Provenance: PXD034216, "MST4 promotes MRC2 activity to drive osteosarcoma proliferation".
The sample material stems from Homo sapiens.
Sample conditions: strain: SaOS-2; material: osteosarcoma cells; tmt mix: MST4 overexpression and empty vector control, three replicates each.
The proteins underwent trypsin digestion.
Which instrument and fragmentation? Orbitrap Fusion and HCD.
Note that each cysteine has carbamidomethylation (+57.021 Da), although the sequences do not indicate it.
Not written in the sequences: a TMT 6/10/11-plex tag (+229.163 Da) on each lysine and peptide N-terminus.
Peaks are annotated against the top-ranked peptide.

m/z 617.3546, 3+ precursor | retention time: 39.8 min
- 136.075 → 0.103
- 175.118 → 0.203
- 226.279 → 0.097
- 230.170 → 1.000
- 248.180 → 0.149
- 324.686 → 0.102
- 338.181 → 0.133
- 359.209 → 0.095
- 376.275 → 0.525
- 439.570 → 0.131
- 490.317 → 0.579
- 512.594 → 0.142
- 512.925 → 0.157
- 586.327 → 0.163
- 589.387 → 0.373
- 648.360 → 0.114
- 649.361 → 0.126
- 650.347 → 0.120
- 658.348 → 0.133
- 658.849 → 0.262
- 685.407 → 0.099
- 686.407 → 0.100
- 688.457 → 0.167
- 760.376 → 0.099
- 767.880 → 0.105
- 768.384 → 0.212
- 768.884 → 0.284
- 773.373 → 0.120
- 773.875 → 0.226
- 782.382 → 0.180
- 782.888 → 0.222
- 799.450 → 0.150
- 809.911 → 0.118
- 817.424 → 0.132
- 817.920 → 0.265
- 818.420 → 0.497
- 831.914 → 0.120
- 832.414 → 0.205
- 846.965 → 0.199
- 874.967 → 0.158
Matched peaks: immonium Y = 136.075 | y1 = 175.118 | intact tag = 230.170 | b1 = 359.209 | b4 = 685.407 | b5 = 799.450
Best candidate: EINVNINEYKR
Reliability: 90%
PTMs: only the fixed ones | Cleavages seen: 4 of 10 | Protein match: Dynamin-binding protein (DNMBP, Q6XZF7) | Stretches of unproven order: I2-V4, I6-K10